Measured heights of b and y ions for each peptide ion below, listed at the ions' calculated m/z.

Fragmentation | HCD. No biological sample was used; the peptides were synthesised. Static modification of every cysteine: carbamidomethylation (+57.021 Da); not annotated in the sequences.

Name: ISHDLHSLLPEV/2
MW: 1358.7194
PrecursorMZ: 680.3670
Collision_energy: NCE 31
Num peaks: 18
118.086 2 y1
201.123 2 b2
247.129 7 y2
338.182 5 b3
344.182 100 y3
352.180 5 b6^2
395.696 19 b7^2
452.238 18 b8^2
453.209 8 b4
457.266 6 y4
508.780 12 b9^2
557.306 5 b10^2
566.293 9 b5
621.828 4 b11^2
703.352 11 b6
790.384 16 b7
903.468 32 b8
1016.552 43 b9

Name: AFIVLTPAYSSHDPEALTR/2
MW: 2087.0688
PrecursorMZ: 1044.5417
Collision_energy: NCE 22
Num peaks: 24
175.119 5 y1
219.113 6 b2
276.167 3 y2
332.197 15 b3
431.265 24 b4
460.288 6 y4
544.349 23 b5
645.397 49 b6
686.383 48 y6
722.347 26 y13^2
772.871 20 y14^2
801.410 8 y7
829.413 15 y15^2
878.947 15 y16^2
935.489 5 y17^2
976.550 7 b9
1025.501 7 y9
1112.533 15 y10
1275.596 7 y11
1287.673 3 b12
1402.700 30 b13
1443.686 100 y13
1544.734 23 y14
1657.818 3 y15

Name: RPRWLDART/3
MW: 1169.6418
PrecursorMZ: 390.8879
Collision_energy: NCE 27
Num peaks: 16
120.066 6 y1
205.635 15 b3^2
254.161 5 b2
276.167 8 y2
288.161 1 y5^2
298.674 2 b4^2
347.204 75 y3
355.216 4 b5^2
410.262 2 b3
412.730 100 b6^2
448.248 7 b7^2
459.251 3 y7^2
462.231 31 y4
507.778 35 y8^2
575.315 10 y5
761.394 6 y6

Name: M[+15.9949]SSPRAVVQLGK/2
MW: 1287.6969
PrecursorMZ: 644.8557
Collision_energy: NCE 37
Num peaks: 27
147.113 37 y1
204.134 100 y2
235.075 14 b2
317.218 43 y3
322.107 2 b3
323.652 4 b6^2
373.187 12 b7^2
422.721 8 b8^2
445.277 6 y4
484.306 3 y9^2
486.750 8 b9^2
527.822 3 y10^2
544.345 5 y5
571.338 5 y11^2
575.261 1 b5
643.414 1 y6
646.298 5 b6
714.451 2 y7
745.366 24 b7
844.435 50 b8
870.552 1 y8
967.605 8 y9
972.493 47 b9
1054.637 5 y10
1085.577 10 b10
1141.669 3 y11
1142.599 8 b11

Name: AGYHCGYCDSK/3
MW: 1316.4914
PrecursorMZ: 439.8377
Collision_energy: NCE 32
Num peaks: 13
129.066 18 b2
147.113 30 y1
234.145 100 y2
349.172 18 y3
509.202 36 y4
513.692 73 y8^2
595.224 15 y9^2
623.734 41 y10^2
646.240 8 b6
672.266 6 y5
729.287 35 y6
889.318 63 y7
1026.377 11 y8

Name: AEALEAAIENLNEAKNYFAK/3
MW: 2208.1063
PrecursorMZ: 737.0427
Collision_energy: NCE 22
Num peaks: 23
147.113 6 y1
201.087 66 b2
218.150 4 y2
272.124 54 b3
365.218 4 y3
385.208 22 b4
514.251 13 b5
528.282 3 y4
585.288 8 b6
642.325 7 y5
656.325 13 b7
720.859 18 y12^2
769.409 4 b8
777.402 26 y13^2
812.920 30 y14^2
848.439 62 y15^2
912.960 86 y16^2
969.502 49 y17^2
970.499 28 y8
996.489 6 b18^2
1005.021 100 y18^2
1084.542 3 y9
1440.712 3 y12

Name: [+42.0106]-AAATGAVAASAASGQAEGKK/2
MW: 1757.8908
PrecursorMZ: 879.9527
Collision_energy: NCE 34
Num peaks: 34
147.113 4 y1
185.092 41 b2
256.129 55 b3
275.208 2 y2
332.229 11 y3
357.177 27 b4
414.198 60 b5
461.272 8 y4
485.235 100 b6
517.267 2 y11^2
532.309 13 y5
552.786 2 y12^2
584.304 37 b7
588.304 4 y13^2
637.839 4 y14^2
655.341 19 b8
660.367 3 y6
673.357 2 y15^2
701.868 3 y16^2
717.389 12 y7
726.378 5 b9
752.392 5 y17^2
787.910 2 y18^2
804.421 19 y8
823.429 2 y19^2
875.458 26 y9
946.495 29 y10
1033.527 47 y11
1104.564 42 y12
1175.601 65 y13
1274.670 27 y14
1345.707 8 y15
1402.729 17 y16
1503.776 7 y17